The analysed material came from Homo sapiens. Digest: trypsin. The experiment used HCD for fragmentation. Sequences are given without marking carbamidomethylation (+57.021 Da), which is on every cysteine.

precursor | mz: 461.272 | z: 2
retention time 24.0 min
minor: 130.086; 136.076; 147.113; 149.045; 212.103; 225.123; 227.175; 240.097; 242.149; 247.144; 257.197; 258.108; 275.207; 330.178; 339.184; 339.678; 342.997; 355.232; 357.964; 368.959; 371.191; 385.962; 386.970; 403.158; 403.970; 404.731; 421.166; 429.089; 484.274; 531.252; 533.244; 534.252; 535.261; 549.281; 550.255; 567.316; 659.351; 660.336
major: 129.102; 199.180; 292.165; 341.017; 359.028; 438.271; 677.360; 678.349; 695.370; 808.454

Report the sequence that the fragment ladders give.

The neutral mass is 920.529 Da for the 2+ precursor at m/z 461.272.

Beginning at water plus a proton (19.018), read the y ions from the C-terminus:
y1 147.113: +128.095 = K
y2 275.207: +128.094 = K
y3 438.271: +163.064 = Y
y4 567.316: +129.045 = E
y5 695.370: +128.054 = Q
y6 808.454: +113.084 = L/I
From the final y ion to the whole peptide (MH+): 113.08 = L/I

b ladder, read from the N-terminal end, beginning with a proton (1.007):
b2 227.175: +226.168 = a gap consistent with L/I + L/I
b3 355.232: +128.057 = Q
b4 484.274: +129.042 = E
Last b ion to whole peptide (MH+, less water): 419.25 = residues not identified by this step

So the match is IIQEYKK, and its mass works out to 920.533 Da. The ladders do not distinguish L from I.

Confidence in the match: high
Interpreted peaks:
- a2, 199.180
- y5, 695.370
- y5-NH3, 678.349
- y1-H2O, 129.102
- y5-H2O, 677.360
- y6, 808.454
- internal YK, 292.165
- y3, 438.271
- b2, 227.175
- y4, 567.316
- y2, 275.207
- internal QE-H2O, 240.097
- internal QE, 258.108
- y5-NH3++, 339.678
- y1-NH3, 130.086
- y1, 147.113
- internal IQ, 242.149
- y6++, 404.731
- imm Y, 136.076
- y5-H2O++, 339.184
- internal IQE, 371.191
- b3, 355.232
- y2-H2O, 257.197
- b4, 484.274
- internal IQEY, 534.252